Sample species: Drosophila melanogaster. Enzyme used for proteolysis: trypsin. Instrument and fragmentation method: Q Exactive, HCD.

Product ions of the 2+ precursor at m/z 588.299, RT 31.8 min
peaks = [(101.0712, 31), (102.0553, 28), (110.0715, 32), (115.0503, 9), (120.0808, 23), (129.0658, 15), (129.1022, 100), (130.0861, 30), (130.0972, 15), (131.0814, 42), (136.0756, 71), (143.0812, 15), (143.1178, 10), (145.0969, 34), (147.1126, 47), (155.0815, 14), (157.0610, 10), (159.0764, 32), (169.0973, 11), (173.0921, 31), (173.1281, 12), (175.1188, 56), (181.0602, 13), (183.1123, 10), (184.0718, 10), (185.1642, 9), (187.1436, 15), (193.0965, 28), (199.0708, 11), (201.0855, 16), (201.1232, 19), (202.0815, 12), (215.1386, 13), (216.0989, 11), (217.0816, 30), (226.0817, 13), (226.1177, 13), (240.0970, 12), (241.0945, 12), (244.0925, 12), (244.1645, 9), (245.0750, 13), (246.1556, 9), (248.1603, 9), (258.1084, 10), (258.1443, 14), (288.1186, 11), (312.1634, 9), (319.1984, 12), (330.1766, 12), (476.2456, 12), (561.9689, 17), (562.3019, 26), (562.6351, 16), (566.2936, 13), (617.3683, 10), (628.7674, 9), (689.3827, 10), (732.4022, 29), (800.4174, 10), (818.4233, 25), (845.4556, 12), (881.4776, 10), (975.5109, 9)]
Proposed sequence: GGSGVEQELATK
P(correct): 0.90
Modified residues: none
Calculated monoisotopic mass: 1174.5830 Da
Bonds covered: 7 of 11
Source protein: Purine-rich binding protein-alpha, isoform B (Pur-alpha, Q9V4D9)
Position in protein: 36-47
Taxon: Drosophila melanogaster
Measured neutral mass: 1174.583 Da
Order taken from the database: G4-V5, Q7-L9
Ion assignments: 147.1126 (y1+), 248.1603 (y2+), 319.1984 (y3+), 689.3827 (y6+), 818.4233 (y7+), 115.0503 (b2+), 202.0815 (b3+), 129.1022 (y1-H2O+), 130.0861 (y1-NH3+), 800.4174 (y7-H2O+), 184.0718 (b3-H2O+), 241.0945 (b4-H2O+), 101.0712 (imm(Q)), 102.0553 (imm(E))